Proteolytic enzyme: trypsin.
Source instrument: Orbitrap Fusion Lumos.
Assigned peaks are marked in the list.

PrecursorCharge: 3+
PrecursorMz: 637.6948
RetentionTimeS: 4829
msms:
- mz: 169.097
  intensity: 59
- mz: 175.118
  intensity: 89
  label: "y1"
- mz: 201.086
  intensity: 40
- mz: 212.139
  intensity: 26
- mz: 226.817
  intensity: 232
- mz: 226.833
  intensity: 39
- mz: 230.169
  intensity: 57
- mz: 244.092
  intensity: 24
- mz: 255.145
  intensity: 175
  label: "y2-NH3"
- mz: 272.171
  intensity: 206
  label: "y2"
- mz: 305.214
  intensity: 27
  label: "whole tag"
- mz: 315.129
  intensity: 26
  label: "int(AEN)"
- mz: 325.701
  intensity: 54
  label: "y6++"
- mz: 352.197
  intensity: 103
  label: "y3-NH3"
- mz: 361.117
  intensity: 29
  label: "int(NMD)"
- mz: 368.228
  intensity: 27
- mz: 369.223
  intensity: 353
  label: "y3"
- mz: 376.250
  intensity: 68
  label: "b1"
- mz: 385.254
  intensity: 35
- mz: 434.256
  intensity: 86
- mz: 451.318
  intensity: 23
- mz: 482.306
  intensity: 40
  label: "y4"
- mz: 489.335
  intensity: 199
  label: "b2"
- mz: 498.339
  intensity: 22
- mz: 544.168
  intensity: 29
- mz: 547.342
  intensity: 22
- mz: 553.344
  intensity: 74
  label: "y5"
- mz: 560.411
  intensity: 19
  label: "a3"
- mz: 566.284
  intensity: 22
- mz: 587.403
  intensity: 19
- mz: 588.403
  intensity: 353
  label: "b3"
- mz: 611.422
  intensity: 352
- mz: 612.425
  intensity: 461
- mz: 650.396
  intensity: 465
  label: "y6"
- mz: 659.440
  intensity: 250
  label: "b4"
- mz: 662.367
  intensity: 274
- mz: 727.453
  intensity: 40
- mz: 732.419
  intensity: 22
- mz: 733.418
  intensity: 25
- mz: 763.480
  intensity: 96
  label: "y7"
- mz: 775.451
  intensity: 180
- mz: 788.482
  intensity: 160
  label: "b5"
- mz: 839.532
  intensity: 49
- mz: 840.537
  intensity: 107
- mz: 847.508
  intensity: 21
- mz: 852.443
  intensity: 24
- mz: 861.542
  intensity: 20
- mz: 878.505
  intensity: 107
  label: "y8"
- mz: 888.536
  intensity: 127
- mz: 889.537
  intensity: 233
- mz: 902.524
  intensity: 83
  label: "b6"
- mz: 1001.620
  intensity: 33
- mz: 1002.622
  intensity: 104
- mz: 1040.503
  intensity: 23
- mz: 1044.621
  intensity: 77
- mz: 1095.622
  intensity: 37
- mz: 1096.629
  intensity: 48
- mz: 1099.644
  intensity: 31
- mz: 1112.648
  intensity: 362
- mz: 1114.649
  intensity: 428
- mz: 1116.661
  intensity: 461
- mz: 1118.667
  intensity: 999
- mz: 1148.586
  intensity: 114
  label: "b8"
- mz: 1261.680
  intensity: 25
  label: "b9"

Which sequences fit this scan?
#1 (tmtpro)-ALVAENMDLPAIPPR (confidence 0.99)
Further peaks fit a co-eluting peptide: (tmtpro)-ELDLIIPR/2 at m/z 636.90, with y3 385.25, y4 498.34, b2 547.34, y5 611.42, b3 662.37, b4 775.45, y7 839.53, b5 888.54, b6 1001.62